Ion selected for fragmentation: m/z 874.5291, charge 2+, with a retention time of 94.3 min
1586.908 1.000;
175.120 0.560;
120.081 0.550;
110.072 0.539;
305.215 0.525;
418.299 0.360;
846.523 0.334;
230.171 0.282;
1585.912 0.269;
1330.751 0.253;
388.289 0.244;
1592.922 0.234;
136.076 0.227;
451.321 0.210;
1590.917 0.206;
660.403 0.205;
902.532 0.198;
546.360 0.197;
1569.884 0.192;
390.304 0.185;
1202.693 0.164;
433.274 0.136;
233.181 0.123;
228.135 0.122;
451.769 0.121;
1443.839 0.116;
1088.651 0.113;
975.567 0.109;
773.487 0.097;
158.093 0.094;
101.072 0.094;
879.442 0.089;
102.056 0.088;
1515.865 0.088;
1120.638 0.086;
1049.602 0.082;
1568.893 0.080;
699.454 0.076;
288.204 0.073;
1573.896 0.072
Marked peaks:
ion	m/z
y1 +R	175.120
y2 +L	288.204
y6	699.454
y7 +F	846.523
y8 +E	975.567
y9 +L	1088.651
y10 +N	1202.693
y11 +Q	1330.751
b1 +(+304.21)-L	418.299
b2 +Q	546.360
b3 +N	660.403
b4 +L	773.487
b5 +E	902.532
b6 +F	1049.602
b7 +A	1120.638
y1-NH3	158.093
a1	390.304
int(NL)	228.135
imm. Q	101.072
imm. E	102.056
imm. F	120.081
cleaved tag	305.215
Assignment: (+304.21)-LQNLEFALNLLR
Chance of being right: 99%
Could also be: n/a
PTMs: a TMTpro tag on the N-terminus; Calculated mass: 1747.0317 Da; Precursor error: +6.8 ppm; Share of listed intensity explained: 52%; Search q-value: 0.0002; Protein's organism: Mus musculus; Residues the ladder does not order: L8-L10

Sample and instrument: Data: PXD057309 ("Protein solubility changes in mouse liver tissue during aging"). Taxonomy: Mus musculus. The sample: run type: fraction series; material: liver; fraction: 22. Digestion was done with trypsin. MS instrument: Orbitrap Exploris 480 | fragmentation: HCD.